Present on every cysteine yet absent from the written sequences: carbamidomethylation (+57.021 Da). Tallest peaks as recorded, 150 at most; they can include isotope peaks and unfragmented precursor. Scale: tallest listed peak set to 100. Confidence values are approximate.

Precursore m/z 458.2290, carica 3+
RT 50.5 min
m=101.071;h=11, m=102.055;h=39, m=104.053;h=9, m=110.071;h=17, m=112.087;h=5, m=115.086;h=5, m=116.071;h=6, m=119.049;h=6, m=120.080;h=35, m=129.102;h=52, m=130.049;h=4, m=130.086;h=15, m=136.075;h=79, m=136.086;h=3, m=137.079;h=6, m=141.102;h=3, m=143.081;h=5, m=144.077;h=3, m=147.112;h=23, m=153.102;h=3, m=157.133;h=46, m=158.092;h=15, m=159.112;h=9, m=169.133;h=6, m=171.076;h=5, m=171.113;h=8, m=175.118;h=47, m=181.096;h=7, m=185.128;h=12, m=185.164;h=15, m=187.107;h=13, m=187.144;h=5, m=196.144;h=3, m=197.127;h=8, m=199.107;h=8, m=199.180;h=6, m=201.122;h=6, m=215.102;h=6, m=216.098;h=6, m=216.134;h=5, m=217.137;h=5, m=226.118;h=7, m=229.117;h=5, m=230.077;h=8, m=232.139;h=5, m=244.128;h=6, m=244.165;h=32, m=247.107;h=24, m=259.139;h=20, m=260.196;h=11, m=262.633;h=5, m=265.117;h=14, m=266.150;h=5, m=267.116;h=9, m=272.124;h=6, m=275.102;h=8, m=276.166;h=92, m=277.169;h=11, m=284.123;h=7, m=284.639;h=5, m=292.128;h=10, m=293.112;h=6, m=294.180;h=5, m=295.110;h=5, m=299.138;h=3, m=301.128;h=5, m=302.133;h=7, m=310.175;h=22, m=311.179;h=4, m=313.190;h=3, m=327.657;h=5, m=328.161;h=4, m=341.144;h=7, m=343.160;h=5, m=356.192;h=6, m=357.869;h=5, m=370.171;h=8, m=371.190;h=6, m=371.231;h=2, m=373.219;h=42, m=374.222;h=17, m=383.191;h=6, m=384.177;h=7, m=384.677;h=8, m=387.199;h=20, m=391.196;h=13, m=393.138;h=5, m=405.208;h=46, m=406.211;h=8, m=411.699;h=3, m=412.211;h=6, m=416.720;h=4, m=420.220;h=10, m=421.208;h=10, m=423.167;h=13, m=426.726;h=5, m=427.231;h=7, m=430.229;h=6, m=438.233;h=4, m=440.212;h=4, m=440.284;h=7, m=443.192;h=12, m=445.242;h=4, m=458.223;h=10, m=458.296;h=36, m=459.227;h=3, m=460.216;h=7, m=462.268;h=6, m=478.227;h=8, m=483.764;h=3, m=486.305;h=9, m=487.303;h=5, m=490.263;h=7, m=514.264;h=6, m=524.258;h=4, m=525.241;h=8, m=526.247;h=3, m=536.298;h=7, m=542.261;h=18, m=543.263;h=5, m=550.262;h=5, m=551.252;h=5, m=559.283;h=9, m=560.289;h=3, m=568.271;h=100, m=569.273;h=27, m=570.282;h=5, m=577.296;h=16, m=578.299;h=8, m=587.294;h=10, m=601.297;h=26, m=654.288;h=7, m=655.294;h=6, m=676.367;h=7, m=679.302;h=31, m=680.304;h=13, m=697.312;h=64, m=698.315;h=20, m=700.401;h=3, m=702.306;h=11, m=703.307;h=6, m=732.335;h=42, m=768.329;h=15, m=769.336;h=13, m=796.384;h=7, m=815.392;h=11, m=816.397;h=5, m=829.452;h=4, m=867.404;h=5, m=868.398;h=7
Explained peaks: y4 568.271 | immonium Y 136.075 | y5 697.312 | y1 175.118 | y3 405.208 | immonium E 102.055 | immonium F 120.080 | y5-H2O 679.302 | y4 iso1 569.273 | y5 iso1 698.315 | y3-H2O 387.199 | b5 577.296 | y1-NH3 158.092 | b3 391.196 | y5-H2O iso1 680.304 | b5-H2O 559.283 | y3 iso1 406.211 | b5 iso1 578.299 | int DVS-H2O 284.123 | b6 676.367 | int DVS 302.133 | y6 796.384 | b4 490.263 | int KDVS 430.229 | immonium Y iso1 137.079 | a4 462.268 | y4 iso2 570.282 | immonium R-NH3 112.087 | y4-H2O 550.262 | y4++ 284.639 | b5-H2O iso1 560.289
Peptide: FKDVSVEYETR
Probability correct: 0.98
Close rivals: n/a
Modified residues: none
Chemical formula: C61H93N15O21
Precursor error: -1.4 ppm
Share of listed intensity explained: 36%
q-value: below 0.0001
Protein: SLC8A (MEDL_55298, A0A8S3ULF6)
Protein's organism: Mytilus edulis
Residues whose order the peaks leave open: F1-D3, E9-T10

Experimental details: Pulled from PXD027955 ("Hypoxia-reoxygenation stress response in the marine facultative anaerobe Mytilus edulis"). Sample source (organism): Mytilus edulis. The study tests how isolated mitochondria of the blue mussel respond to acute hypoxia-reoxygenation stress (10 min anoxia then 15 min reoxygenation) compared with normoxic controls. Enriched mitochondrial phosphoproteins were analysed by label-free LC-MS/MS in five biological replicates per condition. Recorded for this sample: material: digestive gland mitochondria; extract: phosphoprotein enrichment; treatment: hypoxia-reoxygenation (10 min anoxia, 15 min reoxygenation). The protease used was trypsin. Recorded on Q Exactive.